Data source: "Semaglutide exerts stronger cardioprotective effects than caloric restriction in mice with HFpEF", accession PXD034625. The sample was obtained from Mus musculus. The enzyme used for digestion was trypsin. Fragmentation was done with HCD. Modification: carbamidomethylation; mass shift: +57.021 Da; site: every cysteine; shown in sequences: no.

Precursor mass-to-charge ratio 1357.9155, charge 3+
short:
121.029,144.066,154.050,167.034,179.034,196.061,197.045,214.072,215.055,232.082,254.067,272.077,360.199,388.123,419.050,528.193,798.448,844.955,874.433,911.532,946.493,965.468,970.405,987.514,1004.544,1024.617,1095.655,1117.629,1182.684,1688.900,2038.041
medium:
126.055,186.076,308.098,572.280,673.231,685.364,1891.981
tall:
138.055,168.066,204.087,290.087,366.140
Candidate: YTGN(HexNAc4Hex5Fuc1NeuGc2)ASALLILPDQGR
Est. probability: 90%
Mods: an N-glycan of composition HexNAc4Hex5Fuc1NeuGc2 on N4
Elemental formula: C164H267N27O91
Precursor error: +3.7 ppm
Share of listed intensity explained: 90%
Cleavages seen: 8 of 15
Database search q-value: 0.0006
From protein: Serine protease inhibitor A3K (Serpina3k, P07759)
Taxon: Mus musculus
Neutral mass: 4070.725 Da
Residues the ladder does not order: Y1-A5, P12-D13, Q14-R16
Peak identities:
138.06	oxonium HexNAc fragment
144.07	oxonium HexNAc fragment
168.07	oxonium HexNAc-2H2O
186.08	oxonium HexNAc-H2O
204.09	oxonium HexNAc
290.09	oxonium NeuGc-H2O
308.10	oxonium NeuGc
360.20	y3
366.14	oxonium HexHexNAc
528.19	oxonium Hex2HexNAc
572.28	y5
685.36	y6
798.45	y7
844.96	Y0++
874.43	b9-NH3
911.53	y8
946.49	Y1++
987.51	b10-NH3
1004.54	b10
1024.62	y9
1095.66	y10
1117.63	b11
1182.68	y11
1688.90	Y0
1891.98	Y1
2038.04	Y1+Fuc